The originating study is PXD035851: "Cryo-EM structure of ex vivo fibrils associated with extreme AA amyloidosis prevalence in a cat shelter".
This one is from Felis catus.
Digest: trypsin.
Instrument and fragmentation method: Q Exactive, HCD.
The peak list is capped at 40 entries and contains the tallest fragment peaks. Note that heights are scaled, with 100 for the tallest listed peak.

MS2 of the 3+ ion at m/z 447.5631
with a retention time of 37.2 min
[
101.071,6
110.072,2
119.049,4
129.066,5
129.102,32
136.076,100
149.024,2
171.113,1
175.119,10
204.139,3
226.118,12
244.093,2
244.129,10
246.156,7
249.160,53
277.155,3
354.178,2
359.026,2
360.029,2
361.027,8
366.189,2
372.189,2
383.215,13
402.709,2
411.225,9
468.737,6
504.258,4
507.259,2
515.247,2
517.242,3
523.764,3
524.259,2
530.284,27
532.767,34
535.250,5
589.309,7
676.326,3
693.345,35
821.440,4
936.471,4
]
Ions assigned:
* 101.071 = internal GA-CO
* 110.072 = Imm-H
* 129.066 = internal GA
* 136.076 = Imm-Y
* 171.113 = internal IG
* 175.119 = y1+
* 244.093 = internal GAD
* 244.129 = internal DK
* 246.156 = y2+
* 249.160 = a2+
* 277.155 = b2+
* 366.189 = y3-NH3+
* 372.189 = internal GADK
* 383.215 = y3+
* 402.709 = y6-NH3++
* 411.225 = y6++
* 468.737 = y7++
* 504.258 = y8++
* 523.764 = y9-H2O++
* 524.259 = y9-NH3++
* 530.284 = y4+
* 532.767 = y9++
* 589.309 = y10++
* 676.326 = y5-NH3+
* 693.345 = y5+
* 821.440 = y6+
* 936.471 = y7+
Best hit: YIGADKYFHAR
Estimated confidence: high
Elemental formula: C63H89N17O16 | Matched intensity: 82% | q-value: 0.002 | Termini: one end was not made by the enzyme | Order taken from the database: none